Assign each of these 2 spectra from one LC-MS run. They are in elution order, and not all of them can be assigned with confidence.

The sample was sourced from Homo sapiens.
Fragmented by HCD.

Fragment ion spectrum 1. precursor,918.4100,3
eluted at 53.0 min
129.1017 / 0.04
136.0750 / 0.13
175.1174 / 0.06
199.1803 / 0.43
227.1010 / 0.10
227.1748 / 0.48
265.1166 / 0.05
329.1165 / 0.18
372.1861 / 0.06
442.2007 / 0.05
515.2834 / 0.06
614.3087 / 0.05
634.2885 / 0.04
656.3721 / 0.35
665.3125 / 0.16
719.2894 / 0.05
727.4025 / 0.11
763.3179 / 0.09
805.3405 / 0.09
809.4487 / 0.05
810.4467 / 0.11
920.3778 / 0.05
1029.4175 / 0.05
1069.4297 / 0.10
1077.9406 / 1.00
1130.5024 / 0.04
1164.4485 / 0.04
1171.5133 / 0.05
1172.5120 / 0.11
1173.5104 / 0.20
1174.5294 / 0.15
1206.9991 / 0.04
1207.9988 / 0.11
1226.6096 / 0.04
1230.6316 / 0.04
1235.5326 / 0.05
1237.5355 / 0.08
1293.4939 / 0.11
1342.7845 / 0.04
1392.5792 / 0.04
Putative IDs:
1. ILLSGNPPFYEEVEEDDYENHDK via the M+1 peak (likely)
2. ILLSGN[Deamidated]PPFYEEVEEDDYENHDK (unlikely)
The extra dalton could be deamidation or an isotope peak.
From protein: CaM kinase-like vesicle-associated protein (CAMKV, Q8NCB2) | Location: 212-234
Ions assigned under the best match: y6 (805.3405); y7 (920.3778); y9 (1164.4485); y10 (1293.4939); y11 (1392.5792); y16++ (1029.4175); y17++ (1077.9406); y20++ (1206.9991); b2 (227.1748); y1-H2O (129.1017); y17-NH3++ (1069.4297); b21-NH3++ (1237.5355); a2 (199.1803); internal LSGN (372.1861); internal PPFYE (634.2885); Imm-Y (136.0750)

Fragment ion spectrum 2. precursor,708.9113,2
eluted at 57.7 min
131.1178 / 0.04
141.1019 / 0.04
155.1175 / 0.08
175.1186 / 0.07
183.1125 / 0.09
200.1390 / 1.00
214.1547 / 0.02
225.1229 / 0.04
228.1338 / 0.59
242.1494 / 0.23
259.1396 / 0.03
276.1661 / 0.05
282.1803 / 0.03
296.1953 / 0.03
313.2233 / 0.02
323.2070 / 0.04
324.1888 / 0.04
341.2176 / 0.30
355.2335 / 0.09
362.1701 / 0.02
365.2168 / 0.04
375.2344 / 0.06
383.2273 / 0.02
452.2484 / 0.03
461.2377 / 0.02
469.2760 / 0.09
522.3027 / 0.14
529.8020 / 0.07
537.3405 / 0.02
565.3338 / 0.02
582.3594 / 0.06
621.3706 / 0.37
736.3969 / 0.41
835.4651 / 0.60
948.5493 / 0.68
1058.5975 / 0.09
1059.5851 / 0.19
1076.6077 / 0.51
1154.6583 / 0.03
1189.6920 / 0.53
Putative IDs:
1. NILQLVDVFVTR (confident)
PTMs: none | Theoretical neutral mass: 1415.8136 Da | Backbone bonds with an ion: 10 of 11 | From protein: CaM kinase-like vesicle-associated protein (CAMKV, Q8NCB2) | Location: 81-92 | Order taken from the database: N1-I2
Ions assigned: y1 (175.1186); y2 (276.1661); y3 (375.2344); y4 (522.3027); y5 (621.3706); y6 (736.3969); y7 (835.4651); y8 (948.5493); y9 (1076.6077); y10 (1189.6920); b2 (228.1338); b3 (341.2176); b4 (469.2760); b5 (582.3594); y2-NH3 (259.1396); y9-H2O (1058.5975); y9-NH3 (1059.5851); y9-H2O++ (529.8020); b3-H2O (323.2070); b3-NH3 (324.1888); b4-NH3 (452.2484); b5-NH3 (565.3338); a2 (200.1390); a3 (313.2233); internal LQ-CO (214.1547); internal LQ (242.1494); internal ILQ (355.2335); internal DVF (362.1701); internal VDVF (461.2377)